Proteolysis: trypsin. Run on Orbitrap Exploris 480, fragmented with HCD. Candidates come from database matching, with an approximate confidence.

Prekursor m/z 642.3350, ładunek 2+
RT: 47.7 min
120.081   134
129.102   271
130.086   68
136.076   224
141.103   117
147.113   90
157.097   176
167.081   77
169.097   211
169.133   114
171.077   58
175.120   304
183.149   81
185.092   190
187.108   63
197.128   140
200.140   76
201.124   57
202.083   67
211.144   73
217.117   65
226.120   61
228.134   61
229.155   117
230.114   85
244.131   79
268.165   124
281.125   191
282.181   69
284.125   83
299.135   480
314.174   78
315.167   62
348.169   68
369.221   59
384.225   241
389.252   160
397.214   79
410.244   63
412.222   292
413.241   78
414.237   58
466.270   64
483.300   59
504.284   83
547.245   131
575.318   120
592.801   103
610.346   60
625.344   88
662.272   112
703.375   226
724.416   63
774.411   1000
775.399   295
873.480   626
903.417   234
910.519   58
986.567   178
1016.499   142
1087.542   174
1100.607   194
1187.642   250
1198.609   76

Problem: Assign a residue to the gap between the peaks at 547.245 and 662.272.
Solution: Measured gap 115.027 versus residue mass 115.027: a match to aspartate (D).

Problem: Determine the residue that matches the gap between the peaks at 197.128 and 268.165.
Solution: The gap equals 71.037 and corresponds to alanine (A), which has a residue mass of 71.037.

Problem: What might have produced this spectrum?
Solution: VPAIQIDGEGER, 99%

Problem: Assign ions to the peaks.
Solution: a2 169.13, y1 175.12, b2 197.13, b3 268.17, y5 547.25, y11++ 592.80, y6 662.27, y8 903.42, y9 1016.50, y10 1087.54

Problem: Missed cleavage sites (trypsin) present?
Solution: Missed sites: 0.